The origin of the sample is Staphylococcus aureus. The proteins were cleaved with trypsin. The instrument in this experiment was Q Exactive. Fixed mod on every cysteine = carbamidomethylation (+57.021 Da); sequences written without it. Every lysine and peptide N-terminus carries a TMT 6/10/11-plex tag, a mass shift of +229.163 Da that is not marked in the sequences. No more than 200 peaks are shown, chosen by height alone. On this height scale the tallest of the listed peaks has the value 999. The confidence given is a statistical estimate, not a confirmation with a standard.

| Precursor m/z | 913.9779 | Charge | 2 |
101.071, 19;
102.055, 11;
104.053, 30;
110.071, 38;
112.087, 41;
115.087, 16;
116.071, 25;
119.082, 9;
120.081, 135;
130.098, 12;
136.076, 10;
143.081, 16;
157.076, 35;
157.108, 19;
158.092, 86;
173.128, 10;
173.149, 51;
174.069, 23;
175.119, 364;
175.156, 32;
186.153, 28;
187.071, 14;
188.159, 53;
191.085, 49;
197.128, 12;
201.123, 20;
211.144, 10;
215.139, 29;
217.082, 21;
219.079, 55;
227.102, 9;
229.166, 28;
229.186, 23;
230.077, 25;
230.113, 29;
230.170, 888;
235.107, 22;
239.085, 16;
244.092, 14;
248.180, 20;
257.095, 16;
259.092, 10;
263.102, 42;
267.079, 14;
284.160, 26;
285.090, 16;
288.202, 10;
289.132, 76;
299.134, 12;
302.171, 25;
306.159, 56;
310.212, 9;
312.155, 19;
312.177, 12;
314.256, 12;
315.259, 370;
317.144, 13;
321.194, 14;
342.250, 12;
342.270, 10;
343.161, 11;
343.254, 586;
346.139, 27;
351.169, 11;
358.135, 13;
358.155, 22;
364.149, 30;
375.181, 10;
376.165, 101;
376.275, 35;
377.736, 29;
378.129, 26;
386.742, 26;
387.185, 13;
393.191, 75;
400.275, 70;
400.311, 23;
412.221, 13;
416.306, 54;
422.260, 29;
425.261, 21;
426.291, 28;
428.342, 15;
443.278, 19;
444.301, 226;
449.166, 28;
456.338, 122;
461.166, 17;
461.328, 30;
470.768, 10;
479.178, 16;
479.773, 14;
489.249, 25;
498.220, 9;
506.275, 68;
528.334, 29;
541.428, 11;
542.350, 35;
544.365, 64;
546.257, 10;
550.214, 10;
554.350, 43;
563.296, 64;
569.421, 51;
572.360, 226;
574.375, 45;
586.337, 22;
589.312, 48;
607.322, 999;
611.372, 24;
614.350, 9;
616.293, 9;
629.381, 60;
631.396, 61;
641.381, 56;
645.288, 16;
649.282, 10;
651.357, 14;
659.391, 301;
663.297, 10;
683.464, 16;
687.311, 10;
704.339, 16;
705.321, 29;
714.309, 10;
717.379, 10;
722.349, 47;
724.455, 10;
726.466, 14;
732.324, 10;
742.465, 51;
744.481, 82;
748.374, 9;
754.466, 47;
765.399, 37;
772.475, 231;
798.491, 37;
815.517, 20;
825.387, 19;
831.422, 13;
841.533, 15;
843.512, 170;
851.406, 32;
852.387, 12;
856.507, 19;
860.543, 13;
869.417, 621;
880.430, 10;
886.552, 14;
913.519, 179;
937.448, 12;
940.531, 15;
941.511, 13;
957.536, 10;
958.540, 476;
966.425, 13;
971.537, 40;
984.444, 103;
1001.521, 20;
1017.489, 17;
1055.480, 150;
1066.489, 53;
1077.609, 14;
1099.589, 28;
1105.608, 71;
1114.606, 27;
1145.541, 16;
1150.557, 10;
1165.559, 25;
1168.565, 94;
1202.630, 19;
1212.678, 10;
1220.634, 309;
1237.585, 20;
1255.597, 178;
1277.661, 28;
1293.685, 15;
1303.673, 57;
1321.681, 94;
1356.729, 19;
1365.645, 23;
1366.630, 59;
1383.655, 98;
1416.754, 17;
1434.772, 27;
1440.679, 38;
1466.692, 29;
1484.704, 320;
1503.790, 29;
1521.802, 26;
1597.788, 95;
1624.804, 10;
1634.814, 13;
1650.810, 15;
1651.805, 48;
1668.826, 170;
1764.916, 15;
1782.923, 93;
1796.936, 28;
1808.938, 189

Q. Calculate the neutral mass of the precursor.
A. M = (m/z − 1.00728) × 2 = 1825.941 Da.

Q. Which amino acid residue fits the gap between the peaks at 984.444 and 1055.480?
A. They sit 71.036 apart, and that matches alanine (A) (residue mass 71.037).

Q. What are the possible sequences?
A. LTQSLADFDTLSMR
Match confidence: firm

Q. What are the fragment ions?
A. 175.12 y1 | 306.16 y2 | 393.19 y3 | 506.28 y4 | 607.32 y5 | 722.35 y6 | 869.42 y7 | 984.44 y8 | 1055.48 y9 | 1168.57 y10 | 1255.60 y11 | 1383.66 y12 | 1484.70 y13 | 343.25 b1 | 444.30 b2 | 572.36 b3 | 659.39 b4 | 772.48 b5 | 843.51 b6 | 958.54 b7 | 1105.61 b8 | 1220.63 b9 | 1321.68 b10 | 1434.77 b11 | 1521.80 b12 | 157.11 y1-H2O | 158.09 y1-NH3 | 289.13 y2-NH3 | 375.18 y3-H2O | 376.17 y3-NH3 | 489.25 y4-NH3 | 589.31 y5-H2O | 704.34 y6-H2O | 705.32 y6-NH3 | 851.41 y7-H2O | 852.39 y7-NH3 | 966.43 y8-H2O | 1150.56 y10-H2O | 1237.59 y11-H2O | 1365.65 y12-H2O | 1366.63 y12-NH3 | 1466.69 y13-H2O | 426.29 b2-H2O | 554.35 b3-H2O | 641.38 b4-H2O | 754.47 b5-H2O | 940.53 b7-H2O | 941.51 b7-NH3 | 1202.63 b9-H2O | 1303.67 b10-H2O | 1416.75 b11-H2O | 1503.79 b12-H2O | 1634.81 b13-H2O | 315.26 a1 | 416.31 a2 | 544.37 a3 | 631.40 a4 | 744.48 a5 | 815.52 a6 | 1077.61 a8 | 1293.69 a10 | 173.13 int SL-CO | 187.07 int AD | 191.09 int SM-CO | 197.13 int TL-H2O | 201.12 int SL | 215.14 int TL | 217.08 int DT | 219.08 int SM | 230.11 int TQ | 235.11 int DF-CO | 263.10 int DF | 284.16 int TLS-H2O | 299.13 int TQS-H2O | 302.17 int TLS | 317.14 int TQS | 346.14 int FDT-H2O | 364.15 int FDT | 378.13 int DFD | 387.19 int SLAD | 449.17 int ADFD | 479.18 int DFDT | 101.07 imm(Q) | 104.05 imm(M) | 112.09 imm(R-NH3) | 120.08 imm(F) | 230.17 tag ion